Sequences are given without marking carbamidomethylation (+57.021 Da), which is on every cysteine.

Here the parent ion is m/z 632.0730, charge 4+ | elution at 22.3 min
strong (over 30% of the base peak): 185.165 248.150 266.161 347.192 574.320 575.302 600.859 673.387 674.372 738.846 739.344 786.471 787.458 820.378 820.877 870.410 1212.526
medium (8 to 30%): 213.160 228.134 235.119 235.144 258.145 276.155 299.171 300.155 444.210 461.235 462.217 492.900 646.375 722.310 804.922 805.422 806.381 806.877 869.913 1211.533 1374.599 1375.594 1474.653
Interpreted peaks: 276.155 y2 +EK, 347.192 y3 +A, 461.235 y4 +N, 574.320 y5 +L, 673.387 y6 +V, 786.471 y7 +I, 266.161 b2 +HK, 739.344 b13^2, 820.877 b14^2 +Y, 870.410 b15^2 +V, 258.145 y2-H2O, 444.210 y4-NH3, 248.150 b2-H2O, 185.165 int(VI-CO), 213.160 int(VI), 228.134 int(LN), 235.119 int(PH), 299.171 int(LNA)
Top hit: HKPQ[Deamidated]YTPHVDTGDYVIVLNAEK
Est. probability: 0.30
Next best: HKPQYTPHVDTGDYVIVLN[Deamidated]AEK, 0.25; HKPQYTPHVDTGDYVIVLNAEK selected as M+1, 0.20
Neutral mass: 2524.263 Da

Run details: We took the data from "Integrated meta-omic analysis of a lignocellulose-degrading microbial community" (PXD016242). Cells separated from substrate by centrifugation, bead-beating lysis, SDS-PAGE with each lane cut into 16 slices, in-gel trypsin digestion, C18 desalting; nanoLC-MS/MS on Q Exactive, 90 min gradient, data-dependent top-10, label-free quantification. Proteins were cut into peptides with trypsin. Instrument: Q Exactive (fragmentation by HCD).